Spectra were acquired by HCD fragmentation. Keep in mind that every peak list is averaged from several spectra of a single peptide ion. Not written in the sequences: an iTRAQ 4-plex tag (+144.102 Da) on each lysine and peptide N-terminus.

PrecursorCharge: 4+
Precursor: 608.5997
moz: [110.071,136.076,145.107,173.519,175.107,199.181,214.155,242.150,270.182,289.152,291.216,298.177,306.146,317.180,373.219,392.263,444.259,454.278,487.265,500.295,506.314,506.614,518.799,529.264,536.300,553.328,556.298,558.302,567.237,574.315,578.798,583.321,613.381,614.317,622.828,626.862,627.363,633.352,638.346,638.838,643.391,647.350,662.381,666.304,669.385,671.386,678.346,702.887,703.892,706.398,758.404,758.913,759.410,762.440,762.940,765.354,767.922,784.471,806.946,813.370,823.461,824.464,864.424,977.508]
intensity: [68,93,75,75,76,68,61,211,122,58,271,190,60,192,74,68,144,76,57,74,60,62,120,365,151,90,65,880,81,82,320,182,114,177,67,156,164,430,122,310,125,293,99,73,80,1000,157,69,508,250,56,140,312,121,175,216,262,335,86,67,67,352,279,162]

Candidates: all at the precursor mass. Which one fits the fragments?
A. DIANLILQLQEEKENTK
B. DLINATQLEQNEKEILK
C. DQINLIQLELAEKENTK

It's A: DIANLILQLQEEKENTK. Compare the matched b and y ions: 14 for A, 3 for B and 5 for C.

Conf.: 0.99
Ion assignments: 145.107 (tag ion), 214.155 (internal-LQ-28), 242.150 (internal-LQ), 291.216 (y1), 373.219 (b2), 392.263 (y2), 444.259 (b3), 454.278 (y5^2), 518.799 (y6^2), 558.302 (b4), 574.315 (y7-18^2), 583.321 (y7^2), 638.346 (y8-18^2), 638.838 (y8-17^2), 643.391 (a5), 647.350 (y8^2), 671.386 (b5), 703.892 (y9^2), 758.913 (y10-18^2), 759.410 (y10-17^2), 767.922 (y10^2), 784.471 (b6), 824.464 (y11^2)